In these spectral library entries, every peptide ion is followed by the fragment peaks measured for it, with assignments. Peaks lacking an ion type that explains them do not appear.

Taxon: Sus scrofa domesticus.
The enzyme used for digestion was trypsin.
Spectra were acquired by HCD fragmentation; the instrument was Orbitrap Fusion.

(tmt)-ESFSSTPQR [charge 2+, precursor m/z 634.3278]
120.081 ... 8 = Imm-F
175.118 ... 80 = y1
230.169 ... 100 = whole tag
331.217 ... 36 = a1
359.212 ... 41 = b1
383.203 ... 58 = y3-NH3
400.231 ... 19 = y3
446.243 ... 15 = b2
501.279 ... 11 = y4
565.318 ... 22 = a3
680.342 ... 35 = b4
739.378 ... 13 = a5
767.375 ... 45 = b5
822.414 ... 22 = y7
840.430 ... 26 = a6
850.414 ... 19 = b6-H2O
868.424 ... 45 = b6
909.439 ... 35 = y8
Probability correct: 0.99

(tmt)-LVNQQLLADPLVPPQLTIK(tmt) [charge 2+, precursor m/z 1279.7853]
183.149 ... 2 = int. PL-CO
211.143 ... 3 = int. PL
226.118 ... 2 = int. PQ
230.170 ... 30 = whole tag
284.123 ... 2 = int. ADP
315.259 ... 9 = a1
323.170 ... 6 = int. PPQ
343.254 ... 26 = b1
376.275 ... 28 = y1
414.326 ... 2 = a2
422.238 ... 3 = int. VPPQ
436.255 ... 9 = int. PPQL
442.322 ... 15 = b2
489.359 ... 10 = y2
537.303 ... 7 = int. PPQLT
556.364 ... 13 = b3
590.406 ... 15 = y3
632.377 ... 6 = int. PLVPPQ
650.386 ... 5 = int. PPQLTI
656.427 ... 4 = a4
684.422 ... 16 = b4
703.490 ... 9 = y4
784.487 ... 7 = a5
795.453 ... 2 = b5-NH3
812.480 ... 33 = b5
814.519 ... 3 = y5-NH3
831.549 ... 5 = y5
897.569 ... 4 = a6
908.535 ... 2 = b6-NH3
925.564 ... 28 = b6
928.600 ... 9 = y6
1007.641 ... 5 = y7-H2O
1010.657 ... 3 = a7
1025.653 ... 100 = y7
1038.649 ... 21 = b7
1109.684 ... 12 = b8
1124.719 ... 2 = y8
1207.687 ... 4 = b9-NH3
1224.710 ... 27 = b9
1334.858 ... 7 = y10
1533.916 ... 2 = b12
Probability correct: 0.99

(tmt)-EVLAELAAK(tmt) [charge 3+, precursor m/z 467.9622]
102.055 ... 20 = Imm-E
157.133 ... 7 = int. LA-CO
185.128 ... 4 = int. LA
201.087 ... 6 = int. AE
230.170 ... 41 = whole tag
331.218 ... 10 = a1
359.213 ... 39 = b1
359.250 ... 2 = y1-NH3
376.275 ... 67 = y1
430.286 ... 15 = a2
447.313 ... 100 = y2
458.281 ... 69 = b2
518.350 ... 67 = y3
543.370 ... 10 = a3
571.365 ... 91 = b3
614.407 ... 8 = y4-NH3
631.433 ... 8 = y4
642.402 ... 89 = b4
742.460 ... 2 = y5-H2O
743.449 ... 18 = y5-NH3
760.475 ... 3 = y5
771.444 ... 96 = b5
884.527 ... 4 = b6
Probability correct: 0.99

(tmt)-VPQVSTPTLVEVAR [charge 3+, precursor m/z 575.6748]
158.092 ... 3 = y1-NH3
171.113 ... 14 = int. VA
175.119 ... 21 = y1
181.097 ... 10 = int. TP-H2O
199.108 ... 11 = int. TP
201.123 ... 3 = int. VE-CO
226.119 ... 15 = int. PQ
229.118 ... 5 = int. VE
229.130 ... 4 = y2-NH3
230.170 ... 31 = whole tag
246.156 ... 5 = y2
294.181 ... 8 = int. PTL-H2O
301.244 ... 21 = a1
312.192 ... 7 = int. PTL
325.187 ... 4 = int. PQV
329.239 ... 100 = b1
345.225 ... 15 = y3
411.260 ... 3 = int. PTLV
426.291 ... 6 = b2
442.764 ... 4 = y8++
474.267 ... 20 = y4
526.355 ... 12 = a3
540.303 ... 5 = int. PTLVE
554.350 ... 97 = b3
573.336 ... 37 = y5
625.423 ... 11 = a4
653.418 ... 24 = b4
686.419 ... 31 = y6
722.440 ... 19 = b5-H2O
740.450 ... 14 = b5
787.467 ... 36 = y7
813.502 ... 4 = a6
823.487 ... 5 = b6-H2O
841.498 ... 9 = b6
866.509 ... 8 = y8-H2O
884.519 ... 75 = y8
985.566 ... 8 = y9
1072.598 ... 8 = y10
Probability correct: 0.99

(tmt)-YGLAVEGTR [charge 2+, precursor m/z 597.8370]
102.055 ... 8 = Imm-E
136.075 ... 8 = Imm-Y
158.092 ... 20 = y1-NH3
175.118 ... 53 = y1
230.170 ... 100 = whole tag
259.140 ... 6 = y2-NH3
316.162 ... 8 = y3-NH3
333.187 ... 49 = y3
365.238 ... 13 = a1
393.233 ... 17 = b1
445.203 ... 9 = y4-NH3
450.255 ... 17 = b2
535.344 ... 12 = a3
561.298 ... 6 = y5
563.338 ... 27 = b3
606.379 ... 6 = a4
632.335 ... 9 = y6
634.375 ... 62 = b4
705.449 ... 5 = a5
733.442 ... 33 = b5
802.440 ... 29 = y8
862.486 ... 22 = b6
919.504 ... 12 = b7
Probability correct: 0.99